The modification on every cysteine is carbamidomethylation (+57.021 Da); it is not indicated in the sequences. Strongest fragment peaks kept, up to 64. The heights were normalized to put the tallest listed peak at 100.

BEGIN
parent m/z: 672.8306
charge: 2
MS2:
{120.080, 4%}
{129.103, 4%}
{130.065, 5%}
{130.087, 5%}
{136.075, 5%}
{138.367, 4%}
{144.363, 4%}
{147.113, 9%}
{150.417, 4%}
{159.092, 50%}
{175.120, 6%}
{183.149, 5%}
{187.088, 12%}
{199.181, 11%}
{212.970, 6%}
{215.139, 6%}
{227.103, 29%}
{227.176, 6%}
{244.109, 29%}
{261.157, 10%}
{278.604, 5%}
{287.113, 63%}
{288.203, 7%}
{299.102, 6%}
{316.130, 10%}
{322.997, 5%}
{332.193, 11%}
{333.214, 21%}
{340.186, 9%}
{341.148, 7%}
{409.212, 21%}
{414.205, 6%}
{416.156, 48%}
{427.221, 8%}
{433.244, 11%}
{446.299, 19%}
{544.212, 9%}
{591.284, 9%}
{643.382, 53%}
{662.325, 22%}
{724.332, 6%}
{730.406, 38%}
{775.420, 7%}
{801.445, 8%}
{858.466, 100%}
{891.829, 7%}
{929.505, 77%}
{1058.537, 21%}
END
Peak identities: y1 at 147.113, y3 at 261.157, y4 at 332.193, y5 at 433.244, y7 at 643.382, y8 at 730.406, y9 at 801.445, y10 at 858.466, y11 at 929.505, y12 at 1058.537, b2 at 287.113, b3 at 416.156, b5 at 544.212, y1-18 at 129.103, y1-17 at 130.087, internal LT at 215.139, internal WE at 316.130, W immonium at 159.092
Top candidate: (carb)-GWEAGASPLTAGGK [strong]
Modifications: carbamylation on the N-terminus
Molecular formula: C58H89N17O20
Source protein: Elongation factor 1-beta' (LOC113507643, A0A7E5WZM8)
Location: 69-82
Observed mass: 1343.647 Da
Residues whose order the peaks leave open: G1-W2, P8-L9

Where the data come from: The study's record names Spodoptera frugiperda and Trichoplusia ni. Recorded for this sample: strain: High Five; material: cells; extract: tryptic peptides, high pH reversed-phase prefractionated; method: MaxQuant Andromeda peak list, HCD FTMS. The proteins were cleaved with trypsin. Fragments with a clear isotope pattern were recalculated as singly charged ions.